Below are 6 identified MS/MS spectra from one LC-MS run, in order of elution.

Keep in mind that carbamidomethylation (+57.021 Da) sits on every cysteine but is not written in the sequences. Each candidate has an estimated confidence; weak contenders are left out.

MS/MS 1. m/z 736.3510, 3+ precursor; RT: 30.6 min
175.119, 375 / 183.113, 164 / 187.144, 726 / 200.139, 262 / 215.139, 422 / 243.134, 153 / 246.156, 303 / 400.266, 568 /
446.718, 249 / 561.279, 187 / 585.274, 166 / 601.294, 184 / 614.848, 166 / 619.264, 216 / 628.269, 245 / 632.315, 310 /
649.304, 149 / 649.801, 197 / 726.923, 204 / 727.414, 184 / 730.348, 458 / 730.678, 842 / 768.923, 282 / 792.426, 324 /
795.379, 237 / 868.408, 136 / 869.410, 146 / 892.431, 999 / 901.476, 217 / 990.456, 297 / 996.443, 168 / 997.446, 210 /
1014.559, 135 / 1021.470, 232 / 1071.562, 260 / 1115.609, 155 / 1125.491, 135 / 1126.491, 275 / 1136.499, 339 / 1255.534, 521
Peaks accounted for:
ion	m/z
y1 +R	175.119
y2 +A	246.156
y4 +WE	561.279
y5 +A	632.315
y6 +Y	795.379
y7 +P	892.431
y7++	446.718
y8 +E	1021.470
y9 +D	1136.499
y14++	869.410
y16++ +NQ	990.456
b10-NH3++	585.274
b11-H2O++	649.304
b11-NH3++	649.801
a2	200.139
prec-H2O+++	730.348
prec-NH3+++	730.678
Sequences that fit: {"QVNQKDETKDEPYAWEAR": 0.99}
Matched intensity: 49%; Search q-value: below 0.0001

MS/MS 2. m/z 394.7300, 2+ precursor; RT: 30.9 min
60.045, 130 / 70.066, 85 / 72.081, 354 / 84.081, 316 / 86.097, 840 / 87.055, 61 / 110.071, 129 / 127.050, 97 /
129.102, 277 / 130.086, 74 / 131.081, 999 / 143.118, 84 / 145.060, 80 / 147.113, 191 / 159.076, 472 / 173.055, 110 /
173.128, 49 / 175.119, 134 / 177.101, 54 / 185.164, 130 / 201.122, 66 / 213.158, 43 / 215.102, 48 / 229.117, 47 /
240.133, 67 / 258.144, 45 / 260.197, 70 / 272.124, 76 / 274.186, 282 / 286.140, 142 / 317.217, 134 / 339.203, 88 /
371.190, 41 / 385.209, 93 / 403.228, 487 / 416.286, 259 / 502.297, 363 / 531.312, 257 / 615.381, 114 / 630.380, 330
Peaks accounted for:
ion	m/z
y1 +K	147.113
y2 +L	260.197
y3 +G	317.217
y4 +V	416.286
y5 +D	531.312
y6 +V	630.380
b2 +SA	159.076
b3 +V	258.144
y1-H2O	129.102
y1-NH3	130.086
b3-H2O	240.133
a1	60.045
a2	131.081
internal VD	215.102
internal DVG	272.124
internal VDVG	371.190
immonium V	72.081
immonium K-NH3	84.081
immonium L/I	86.097
Sequences that fit: {"SAVDVGLK": 0.99}
Matched intensity: 65%; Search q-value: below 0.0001; Protein: Trifunctional enzyme subunit alpha, mitochondrial (A0A7M7GF85)
Probably mixed in: GDLVEVR (2+), giving b2 173.055, y1 175.119, y2 274.186, b3 286.140, b4 385.209, y3 403.228, y4 502.297, y5 615.381

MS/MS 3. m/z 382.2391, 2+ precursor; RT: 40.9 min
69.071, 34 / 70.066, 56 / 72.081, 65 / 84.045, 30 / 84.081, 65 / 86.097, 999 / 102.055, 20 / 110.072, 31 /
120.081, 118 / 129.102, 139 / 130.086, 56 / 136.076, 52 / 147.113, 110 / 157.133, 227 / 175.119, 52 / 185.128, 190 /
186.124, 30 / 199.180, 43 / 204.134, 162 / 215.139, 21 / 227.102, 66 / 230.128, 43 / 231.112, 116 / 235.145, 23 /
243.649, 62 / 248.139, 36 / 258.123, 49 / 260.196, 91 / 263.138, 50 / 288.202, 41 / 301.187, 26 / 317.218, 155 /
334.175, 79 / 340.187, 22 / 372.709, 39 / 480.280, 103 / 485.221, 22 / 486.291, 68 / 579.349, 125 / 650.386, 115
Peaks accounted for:
ion	m/z
y1 +K	147.113
y2 +G	204.134
y3 +L	317.218
y4 +Y	480.280
y5 +V	579.349
y6 +A	650.386
b2 +IA	185.128
y1-H2O	129.102
y1-NH3	130.086
y2-H2O	186.124
a2	157.133
internal VY-CO	235.145
internal VY	263.138
internal AVY	334.175
immonium V	72.081
immonium K-NH3	84.081
immonium L/I	86.097
immonium Y	136.076
Sequences that fit: {"IAVYLGK": 0.99}
Matched intensity: 72%; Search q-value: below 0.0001; Protein: Arrestin C-terminal-like domain-containing protein (A0A7M7QWR0)

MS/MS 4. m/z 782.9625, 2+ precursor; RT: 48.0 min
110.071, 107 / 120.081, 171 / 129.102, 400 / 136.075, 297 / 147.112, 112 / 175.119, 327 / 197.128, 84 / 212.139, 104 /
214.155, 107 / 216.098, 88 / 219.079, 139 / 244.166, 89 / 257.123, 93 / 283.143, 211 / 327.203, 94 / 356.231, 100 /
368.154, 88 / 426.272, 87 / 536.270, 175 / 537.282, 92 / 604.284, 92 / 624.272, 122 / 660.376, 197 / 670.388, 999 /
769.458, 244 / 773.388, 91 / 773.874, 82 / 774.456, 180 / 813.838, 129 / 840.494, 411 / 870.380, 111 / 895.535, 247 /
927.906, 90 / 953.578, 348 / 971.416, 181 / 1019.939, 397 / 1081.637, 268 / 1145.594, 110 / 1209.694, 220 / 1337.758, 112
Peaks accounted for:
ion	m/z
y1 +R	175.119
y6	670.388
y7 +V	769.458
y8 +A	840.494
y9 +L	953.578
y10 +Q	1081.637
y11 +Q	1209.694
y12 +Q	1337.758
b3 +KVQ	356.231
b8	895.535
y12-H2O++	660.376
prec-NH3++	774.456
internal VP	197.128
internal QQ	257.123
Sequences that fit: {"KVQQQLAVPGVLER": 0.99}
Matched intensity: 50%; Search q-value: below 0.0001; Protein: Glutathione synthetase (100119189, A0A7M7QND2)

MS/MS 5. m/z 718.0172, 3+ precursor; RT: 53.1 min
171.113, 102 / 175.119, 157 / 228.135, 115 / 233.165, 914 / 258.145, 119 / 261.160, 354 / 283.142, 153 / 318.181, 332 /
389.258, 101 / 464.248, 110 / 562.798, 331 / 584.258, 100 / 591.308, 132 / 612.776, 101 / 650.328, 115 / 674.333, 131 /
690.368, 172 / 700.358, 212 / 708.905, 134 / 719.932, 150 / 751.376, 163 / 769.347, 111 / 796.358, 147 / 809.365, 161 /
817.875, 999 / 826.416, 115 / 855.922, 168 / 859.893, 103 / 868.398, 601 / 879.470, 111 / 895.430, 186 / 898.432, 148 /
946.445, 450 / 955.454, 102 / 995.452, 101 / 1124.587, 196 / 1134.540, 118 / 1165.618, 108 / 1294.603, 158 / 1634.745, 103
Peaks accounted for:
ion	m/z
y1 +R	175.119
y4 +TST	464.248
y5 +W	650.328
y6 +T	751.376
y7 +K	879.470
y11	1294.603
y13++ +NE	769.347
y14 +P	1634.745
y14++	817.875
y15++ +T	868.398
y17++ +GV	946.445
b2 +FL	261.160
b3 +G	318.181
b16++	895.430
y14-NH3++	809.365
y15-NH3++	859.893
b9-NH3	898.432
a2	233.165
internal LG	171.113
internal GVT	258.145
Sequences that fit: {"FLGVTPNEGNEDKTWTSTR": 0.99}
Matched intensity: 66%; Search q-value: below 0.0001

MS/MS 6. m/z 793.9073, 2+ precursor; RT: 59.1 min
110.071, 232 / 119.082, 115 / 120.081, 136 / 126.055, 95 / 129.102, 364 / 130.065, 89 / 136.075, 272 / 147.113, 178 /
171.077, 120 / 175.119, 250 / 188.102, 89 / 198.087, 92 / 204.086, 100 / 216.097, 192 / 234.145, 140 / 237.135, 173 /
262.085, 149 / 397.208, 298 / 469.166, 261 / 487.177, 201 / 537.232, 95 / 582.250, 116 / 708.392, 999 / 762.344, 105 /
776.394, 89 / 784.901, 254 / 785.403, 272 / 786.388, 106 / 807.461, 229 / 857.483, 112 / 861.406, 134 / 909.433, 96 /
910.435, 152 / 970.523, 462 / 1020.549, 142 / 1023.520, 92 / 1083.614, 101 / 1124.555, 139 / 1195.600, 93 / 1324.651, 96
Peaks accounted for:
ion	m/z
y1 +K	147.113
y2 +S	234.145
y3 +Y	397.208
y6 +PTI	708.392
y7 +V	807.461
y8 +Y	970.523
y9 +I	1083.614
b2 +QS	216.097
y1-H2O	129.102
b2-H2O	198.087
b5-NH3	487.177
b7-H2O	762.344
b8-H2O	861.406
a2	188.102
prec-H2O++	784.901
immonium Y	136.075
prec-H2O++ 13C	785.403
Sequences that fit: {"QSSNSIYVPTIYSK": 0.99}
Matched intensity: 59%; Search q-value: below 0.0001; Protein: E3 UFM1-protein ligase 1 homolog (100123555, A0A7M7G7S8)

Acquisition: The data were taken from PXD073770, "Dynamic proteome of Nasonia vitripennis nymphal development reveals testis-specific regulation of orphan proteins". The sample was obtained from Nasonia vitripennis. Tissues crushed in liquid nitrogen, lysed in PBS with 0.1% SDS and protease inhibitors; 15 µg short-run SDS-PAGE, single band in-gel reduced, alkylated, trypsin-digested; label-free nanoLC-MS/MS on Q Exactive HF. Cleavage enzyme: trypsin. These spectra were measured on Q Exactive HF.